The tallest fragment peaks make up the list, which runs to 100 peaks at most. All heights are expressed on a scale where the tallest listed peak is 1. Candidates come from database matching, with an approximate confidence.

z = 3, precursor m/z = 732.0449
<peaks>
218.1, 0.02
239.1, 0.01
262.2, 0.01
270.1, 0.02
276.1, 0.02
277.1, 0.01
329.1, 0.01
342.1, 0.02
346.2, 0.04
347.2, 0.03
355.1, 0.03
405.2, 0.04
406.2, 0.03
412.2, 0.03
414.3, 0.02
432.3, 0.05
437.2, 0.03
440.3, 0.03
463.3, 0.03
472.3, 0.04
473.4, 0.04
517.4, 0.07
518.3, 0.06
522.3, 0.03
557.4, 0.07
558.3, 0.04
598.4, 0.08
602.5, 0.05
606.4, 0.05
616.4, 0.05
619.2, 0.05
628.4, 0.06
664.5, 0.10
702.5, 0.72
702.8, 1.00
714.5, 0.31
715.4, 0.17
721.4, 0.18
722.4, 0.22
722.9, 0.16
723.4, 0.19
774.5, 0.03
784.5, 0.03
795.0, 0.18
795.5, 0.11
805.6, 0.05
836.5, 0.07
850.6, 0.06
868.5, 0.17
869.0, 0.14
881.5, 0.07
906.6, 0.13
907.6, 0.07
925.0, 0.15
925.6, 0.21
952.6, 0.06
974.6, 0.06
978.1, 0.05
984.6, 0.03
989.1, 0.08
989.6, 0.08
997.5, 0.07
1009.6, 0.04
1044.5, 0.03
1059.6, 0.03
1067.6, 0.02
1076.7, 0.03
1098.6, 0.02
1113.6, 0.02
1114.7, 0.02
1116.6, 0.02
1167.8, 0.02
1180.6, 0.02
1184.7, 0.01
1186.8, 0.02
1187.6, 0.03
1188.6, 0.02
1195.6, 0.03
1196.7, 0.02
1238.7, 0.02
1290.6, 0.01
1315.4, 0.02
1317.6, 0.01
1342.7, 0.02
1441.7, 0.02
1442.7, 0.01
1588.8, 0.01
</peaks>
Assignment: NPLLDQAEAGGEFVFFIQKA (confidence 90%)
Chemical formula: C102H152N24O30; Calculated monoisotopic mass: 2193.1106 Da; Precursor error: +1.0 ppm; Matched intensity: 19%; Backbone bonds with an ion: 9 of 19; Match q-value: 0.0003; From protein: Preprotein translocase subunit TatC (BAE27_00980, A0A1E7YRG2); Location: 57-76; Taxon: Acidithiobacillus caldus; Order not fixed by the main ion series: N1-E8, G11-E12, F13-V14, K19-A20
Matched peaks: y3 at 346.2, b12++ at 598.4, y5 at 606.4, b6-NH3 at 664.5, b14++ at 721.4, b15++ at 795.0, b16++ at 868.5, b8 at 881.5, b17++ at 925.0, b9 at 952.6, b18++ at 989.1, b10 at 1009.6, b12 at 1195.6, b12 iso1 at 1196.7, b14 at 1441.7, b15 at 1588.8

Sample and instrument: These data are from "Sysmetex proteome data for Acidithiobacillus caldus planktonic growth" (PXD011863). The biological material was derived from Acidithiobacillus caldus. Part of a biomining project studying planktonic and mineral-attached (biofilm) cells of acidophilic bacteria during chalcopyrite bioleaching, alone or in combinations and inoculation orders. This dataset holds proteomes of planktonic Acidithiobacillus caldus cells. Protease used: trypsin. The measurements were made on LTQ Orbitrap Elite. Fragments were measured at unit resolution, so match them within 0.5 m/z.